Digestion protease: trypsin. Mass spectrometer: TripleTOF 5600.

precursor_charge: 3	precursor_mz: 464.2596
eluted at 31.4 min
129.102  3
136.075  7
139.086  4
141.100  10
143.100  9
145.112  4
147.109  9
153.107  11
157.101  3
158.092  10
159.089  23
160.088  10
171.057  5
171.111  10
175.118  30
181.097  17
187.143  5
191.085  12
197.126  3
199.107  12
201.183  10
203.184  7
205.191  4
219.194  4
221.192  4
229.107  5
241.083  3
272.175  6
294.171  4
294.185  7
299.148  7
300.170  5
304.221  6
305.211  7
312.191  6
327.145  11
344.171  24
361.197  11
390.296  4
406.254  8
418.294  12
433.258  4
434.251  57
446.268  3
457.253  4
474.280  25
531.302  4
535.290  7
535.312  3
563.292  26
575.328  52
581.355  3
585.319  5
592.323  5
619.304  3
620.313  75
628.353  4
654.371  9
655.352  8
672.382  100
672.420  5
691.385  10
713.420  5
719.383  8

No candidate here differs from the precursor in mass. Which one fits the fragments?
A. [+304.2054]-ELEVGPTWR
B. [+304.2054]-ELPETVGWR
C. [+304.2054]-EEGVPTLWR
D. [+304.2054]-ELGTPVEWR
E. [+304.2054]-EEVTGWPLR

C
Ion types: b and y; matched: 3 for A, 3 for B, 9 for C, 3 for D and 4 for E.

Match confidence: confident, 99%
Ions assigned: [(158.092, "y1-NH3"), (159.089, "imm W"), (171.111, "int(PT-CO)"), (175.118, "y1"), (181.097, "int(PT-H2O)"), (197.126, "int(VP)"), (199.107, "int(PT)"), (272.175, "int(LW-CO)"), (300.170, "int(LW)"), (305.211, "whole tag"), (312.191, "int(PTL)"), (344.171, "y2-NH3"), (361.197, "y2"), (406.254, "a1"), (434.251, "b1"), (457.253, "y3-NH3"), (474.280, "y3"), (535.290, "a2"), (563.292, "b2"), (575.328, "y4"), (592.323, "a3"), (620.313, "b3"), (654.371, "y5-H2O"), (655.352, "y5-NH3"), (672.382, "y5"), (691.385, "a4"), (719.383, "b4")]